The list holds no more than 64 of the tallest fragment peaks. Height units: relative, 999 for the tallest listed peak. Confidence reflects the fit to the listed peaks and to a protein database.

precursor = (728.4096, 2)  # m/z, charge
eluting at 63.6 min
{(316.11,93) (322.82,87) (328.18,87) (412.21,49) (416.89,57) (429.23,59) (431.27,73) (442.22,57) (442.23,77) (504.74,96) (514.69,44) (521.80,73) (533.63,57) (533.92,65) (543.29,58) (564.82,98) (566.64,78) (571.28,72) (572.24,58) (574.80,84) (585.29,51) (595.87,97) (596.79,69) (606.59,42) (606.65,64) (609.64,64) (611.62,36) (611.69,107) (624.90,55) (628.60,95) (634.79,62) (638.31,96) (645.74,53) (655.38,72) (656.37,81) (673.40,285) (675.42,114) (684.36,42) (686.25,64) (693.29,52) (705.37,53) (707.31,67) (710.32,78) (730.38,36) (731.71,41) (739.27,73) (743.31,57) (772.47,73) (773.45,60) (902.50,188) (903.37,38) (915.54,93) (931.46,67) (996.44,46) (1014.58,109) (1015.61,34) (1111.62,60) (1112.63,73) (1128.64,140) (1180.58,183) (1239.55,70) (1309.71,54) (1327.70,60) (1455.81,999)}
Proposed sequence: DVLNLEVLEQRK
Probability: 99%
Formula: C63H110N18O21
Mass error: -3.2 ppm
Bonds covered: 6 of 11
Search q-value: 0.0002
Protein match: Shootin-1 (SHTN1, A0A3Q1MCX8)
Protein positions: 187-198
Peaks accounted for: 673.40 = y5, 1128.64 = y9, 1014.58 = y8, 564.82 = y9^2, 328.18 = b3, 656.37 = y5-NH3, 442.23 = b4, 1112.63 = y9-NH3+i, 431.27 = y3, 772.47 = y6, 655.38 = y5-H2O, 1111.62 = y9-NH3, 543.29 = y4-NH3, 1309.71 = b11, 684.36 = b6

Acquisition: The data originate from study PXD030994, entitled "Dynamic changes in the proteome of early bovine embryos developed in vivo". Source organism: Bos taurus. Digestion of the proteins employed trypsin. The measurements were made on timsTOF Pro.